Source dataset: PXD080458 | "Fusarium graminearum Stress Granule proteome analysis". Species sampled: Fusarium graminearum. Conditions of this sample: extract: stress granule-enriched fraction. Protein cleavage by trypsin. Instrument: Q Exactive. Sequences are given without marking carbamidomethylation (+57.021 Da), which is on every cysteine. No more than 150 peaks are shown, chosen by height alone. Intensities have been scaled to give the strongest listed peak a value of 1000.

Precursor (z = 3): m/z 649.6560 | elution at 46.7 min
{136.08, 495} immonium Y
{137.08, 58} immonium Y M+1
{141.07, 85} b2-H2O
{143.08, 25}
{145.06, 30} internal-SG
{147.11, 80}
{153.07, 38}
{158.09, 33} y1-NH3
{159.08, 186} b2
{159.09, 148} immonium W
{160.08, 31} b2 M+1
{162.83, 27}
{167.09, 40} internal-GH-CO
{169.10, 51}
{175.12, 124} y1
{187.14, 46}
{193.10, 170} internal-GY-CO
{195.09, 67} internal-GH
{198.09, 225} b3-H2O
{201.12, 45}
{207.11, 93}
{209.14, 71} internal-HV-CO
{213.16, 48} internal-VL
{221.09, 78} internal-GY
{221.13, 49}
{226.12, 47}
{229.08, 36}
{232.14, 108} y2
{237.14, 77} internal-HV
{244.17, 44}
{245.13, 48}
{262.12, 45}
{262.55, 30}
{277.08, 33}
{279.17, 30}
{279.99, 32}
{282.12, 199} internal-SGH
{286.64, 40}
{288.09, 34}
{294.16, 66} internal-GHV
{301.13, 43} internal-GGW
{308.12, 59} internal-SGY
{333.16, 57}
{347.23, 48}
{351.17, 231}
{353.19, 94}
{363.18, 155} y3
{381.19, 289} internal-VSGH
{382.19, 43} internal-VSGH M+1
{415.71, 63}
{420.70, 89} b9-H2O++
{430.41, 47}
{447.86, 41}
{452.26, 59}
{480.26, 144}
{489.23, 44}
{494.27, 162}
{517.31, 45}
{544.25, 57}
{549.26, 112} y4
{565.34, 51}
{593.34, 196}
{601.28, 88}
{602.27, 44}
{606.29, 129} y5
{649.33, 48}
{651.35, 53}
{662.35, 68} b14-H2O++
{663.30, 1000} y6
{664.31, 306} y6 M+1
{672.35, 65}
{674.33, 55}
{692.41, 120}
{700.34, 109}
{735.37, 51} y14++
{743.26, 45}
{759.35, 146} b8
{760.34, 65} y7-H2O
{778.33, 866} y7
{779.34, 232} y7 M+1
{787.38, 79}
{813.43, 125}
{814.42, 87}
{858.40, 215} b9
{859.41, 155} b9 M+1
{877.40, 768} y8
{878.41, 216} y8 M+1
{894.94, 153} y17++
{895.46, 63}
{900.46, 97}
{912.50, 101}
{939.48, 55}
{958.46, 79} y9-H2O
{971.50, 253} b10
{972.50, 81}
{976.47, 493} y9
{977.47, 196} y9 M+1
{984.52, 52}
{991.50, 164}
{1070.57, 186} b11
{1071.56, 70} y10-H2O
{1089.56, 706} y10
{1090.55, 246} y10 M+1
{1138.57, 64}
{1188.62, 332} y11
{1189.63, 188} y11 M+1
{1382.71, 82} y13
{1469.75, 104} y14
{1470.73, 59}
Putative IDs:
- ASGYVSGHVLVVDGGWMGR (confidence 99%)
Calculated mass: 1945.9469 Da
Precursor mass error: -0.4 ppm
Intensity explained: 73%
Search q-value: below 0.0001
Neutral mass: 1945.946 Da
Stretches of unproven order: A1-S2, G3-V5, G7-H8